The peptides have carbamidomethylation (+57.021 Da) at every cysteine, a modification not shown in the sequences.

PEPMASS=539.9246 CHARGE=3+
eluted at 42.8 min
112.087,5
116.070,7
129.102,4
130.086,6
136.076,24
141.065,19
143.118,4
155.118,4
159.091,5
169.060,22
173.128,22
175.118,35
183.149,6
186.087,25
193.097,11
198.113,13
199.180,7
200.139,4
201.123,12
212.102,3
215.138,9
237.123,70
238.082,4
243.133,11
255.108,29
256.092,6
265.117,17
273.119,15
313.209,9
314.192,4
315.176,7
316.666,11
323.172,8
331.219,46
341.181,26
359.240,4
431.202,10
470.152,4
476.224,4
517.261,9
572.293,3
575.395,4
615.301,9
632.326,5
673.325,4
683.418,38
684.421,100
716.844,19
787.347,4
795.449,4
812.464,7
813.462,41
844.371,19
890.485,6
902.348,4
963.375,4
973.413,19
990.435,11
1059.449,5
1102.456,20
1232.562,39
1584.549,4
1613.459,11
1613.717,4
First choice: ANSLIEEGGDWDRR
Confidence in the match: confident
Alternatives: nothing close
Mods: none
Elemental formula: C67H104N22O25
Mass error: -1.4 ppm
Explained intensity: 40%
Cleavages seen: 8 of 13
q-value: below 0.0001
Protein match: 26S proteasome non-ATPase regulatory subunit 6 (G4VGE8)
Location: 166-179
Order not shown by the fragments: A1-N2, I5-E6, G8-D10, W11-D12
Fragment annotation: {"immonium R-NH3": 112.087, "immonium W": 159.091, "b2-NH3": 169.060, "y1": 175.118, "b2": 186.087, "b3-H2O": 255.108, "b3-NH3": 256.092, "b3": 273.119, "y2-H2O": 313.209, "y2-NH3": 314.192, "y4^2": 316.666, "y2": 331.219, "y7^2": 431.202, "y4-NH3": 615.301, "y4": 632.326, "y11^2": 673.325, "y12^2": 716.844, "y6-NH3": 787.347, "y7-NH3": 844.371, "y8-NH3": 973.413, "y8": 990.435, "y9-NH3": 1102.456, "y10": 1232.562}

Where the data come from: The sample under study is from Schistosoma mansoni. Dissected worm fragments were sonicated, denatured with RapiGest, reduced, alkylated and trypsin-digested; 700 ng of peptides per run were separated over a 90 min gradient on a Q Exactive HF in positive mode with Top16 DDA. The sample: material: esophageal fragment of adult worm; time: adult, 45 days after mouse infection. Peptides were produced with trypsin as the protease. Run on Q Exactive HF.